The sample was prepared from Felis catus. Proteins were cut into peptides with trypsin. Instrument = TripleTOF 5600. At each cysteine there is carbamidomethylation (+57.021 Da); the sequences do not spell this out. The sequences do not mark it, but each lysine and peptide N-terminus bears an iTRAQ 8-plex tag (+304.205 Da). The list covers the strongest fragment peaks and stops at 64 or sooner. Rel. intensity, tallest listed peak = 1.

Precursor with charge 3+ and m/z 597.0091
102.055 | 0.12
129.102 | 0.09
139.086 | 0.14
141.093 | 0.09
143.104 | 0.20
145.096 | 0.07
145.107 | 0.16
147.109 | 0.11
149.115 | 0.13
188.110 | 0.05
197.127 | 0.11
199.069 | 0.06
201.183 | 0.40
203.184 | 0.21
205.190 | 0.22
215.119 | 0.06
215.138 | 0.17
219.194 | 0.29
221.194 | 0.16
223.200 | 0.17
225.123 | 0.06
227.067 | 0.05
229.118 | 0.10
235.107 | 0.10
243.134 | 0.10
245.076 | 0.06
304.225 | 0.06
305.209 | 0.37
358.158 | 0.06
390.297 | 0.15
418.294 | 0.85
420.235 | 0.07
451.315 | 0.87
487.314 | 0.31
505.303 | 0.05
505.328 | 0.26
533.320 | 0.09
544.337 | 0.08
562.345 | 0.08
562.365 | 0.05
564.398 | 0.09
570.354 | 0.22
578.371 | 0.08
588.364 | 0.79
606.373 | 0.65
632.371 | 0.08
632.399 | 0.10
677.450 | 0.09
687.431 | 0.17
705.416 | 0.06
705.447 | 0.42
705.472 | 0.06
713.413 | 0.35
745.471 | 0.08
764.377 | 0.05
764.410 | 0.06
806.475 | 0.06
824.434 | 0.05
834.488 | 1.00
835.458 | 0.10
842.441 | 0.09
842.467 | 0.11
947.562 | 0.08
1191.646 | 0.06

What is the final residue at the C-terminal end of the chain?
It is lysine (K).

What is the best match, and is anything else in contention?
1. ISTVELEDFK | 99%

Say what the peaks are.
Imm-E	102.06
int(EL-CO)	215.14
int(EL-H2O)	225.12
int(ED-H2O)	227.07
int(VE)	229.12
int(EL)	243.13
int(ED)	245.08
int(LED)	358.16
a1	390.30
b1	418.29
y1	451.32
b2-H2O	487.31
b2	505.33
a3	578.37
b3-H2O	588.36
b3	606.37
a4	677.45
b4-H2O	687.43
b4	705.45
y3	713.41
y4-H2O	824.43
b5	834.49
y4	842.47
b6	947.56
b8	1191.65